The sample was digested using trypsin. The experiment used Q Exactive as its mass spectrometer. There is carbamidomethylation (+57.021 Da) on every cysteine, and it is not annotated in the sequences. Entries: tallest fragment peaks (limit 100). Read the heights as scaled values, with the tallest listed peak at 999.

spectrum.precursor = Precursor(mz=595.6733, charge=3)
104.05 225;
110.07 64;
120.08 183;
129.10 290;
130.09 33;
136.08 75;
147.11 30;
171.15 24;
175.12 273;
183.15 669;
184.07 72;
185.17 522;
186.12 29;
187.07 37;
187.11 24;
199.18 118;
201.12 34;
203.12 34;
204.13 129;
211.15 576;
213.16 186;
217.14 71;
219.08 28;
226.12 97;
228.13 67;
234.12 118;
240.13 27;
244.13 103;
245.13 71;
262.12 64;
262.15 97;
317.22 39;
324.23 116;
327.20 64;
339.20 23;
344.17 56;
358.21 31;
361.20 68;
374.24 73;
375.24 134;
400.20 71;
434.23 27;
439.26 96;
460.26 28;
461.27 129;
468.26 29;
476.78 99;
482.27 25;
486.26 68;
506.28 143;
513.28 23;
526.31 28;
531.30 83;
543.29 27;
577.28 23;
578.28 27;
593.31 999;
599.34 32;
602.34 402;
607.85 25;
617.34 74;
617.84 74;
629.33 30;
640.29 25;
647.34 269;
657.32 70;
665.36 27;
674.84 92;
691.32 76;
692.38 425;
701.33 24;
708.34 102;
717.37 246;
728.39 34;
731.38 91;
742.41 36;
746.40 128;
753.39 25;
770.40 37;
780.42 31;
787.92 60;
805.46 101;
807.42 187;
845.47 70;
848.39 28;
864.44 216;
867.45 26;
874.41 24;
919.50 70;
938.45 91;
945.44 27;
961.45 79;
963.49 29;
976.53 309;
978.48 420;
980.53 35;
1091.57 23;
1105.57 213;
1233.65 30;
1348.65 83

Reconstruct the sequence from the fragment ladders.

Precursor (3+) at m/z 595.6733: neutral mass 1783.998 Da.

y ladder (C-terminus first), start = water + proton (19.018):
y1 175.12: +156.10 = R
y2 262.15: +87.03 = S
y3 375.24: +113.09 = L/I
y4 506.28: +131.04 = M
y5 593.31: +87.03 = S
y6 692.38: +99.07 = V
y7 805.46: +113.08 = L/I
y8 919.50: +114.04 = N
y9 976.53: +57.03 = G
y10 1105.57: +129.04 = E
y11 1233.65: +128.08 = K
From the end of the y ladder to the whole peptide (MH+): 551.36 = a stretch of undetermined residues

Reading from the N-terminal end, the b series starts at a proton (1.007):
b2 211.15: +210.14 = a gap that fits L/I + P (order open)
b3 324.23: +113.08 = L/I
b(n) 980.53: +656.30 = a stretch of undetermined residues

b 324.23 plus y 1233.65 differs from the neutral mass plus two protons by 228.13 = a stretch of undetermined residues

These steps get as far as <gap 210.14>L<gap 228.13>KEGNLVSMLSR, leaving the gaps open. Leu and Ile weigh the same, so both are written L.

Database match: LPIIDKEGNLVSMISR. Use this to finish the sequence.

210.14: LP, 210.137 by calculation
228.13: ID, 228.111 by calculation
Total: 1783.987 Da calculated, 1783.998 Da from the precursor.

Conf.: very likely, 90%
Peak assignments:
593.31 y5
183.15 a2
211.15 b2
185.17 int(LV-CO)
692.38 y6
976.53 y9
175.12 y1
104.05 Imm-M
1105.57 y10
213.16 int(LV)
506.28 y4
375.24 y3
324.23 b3
244.13 int(DK)
805.46 y7
262.15 y2
439.26 int(PIID)
674.84 y12++
731.38 y13++
617.84 y11++ isotope
617.34 y11++
245.13 y2-NH3
919.50 y8
486.26 int(IDKE)
228.13 int(NL)
327.20 int(NLV)
787.92 y14++
187.07 int(EG)
980.53 b9
201.12 int(IS)
358.21 y3-NH3
1233.65 y11
460.26 y8++
219.08 int(SM)
482.27 b9-NH3++
187.11 int(VS)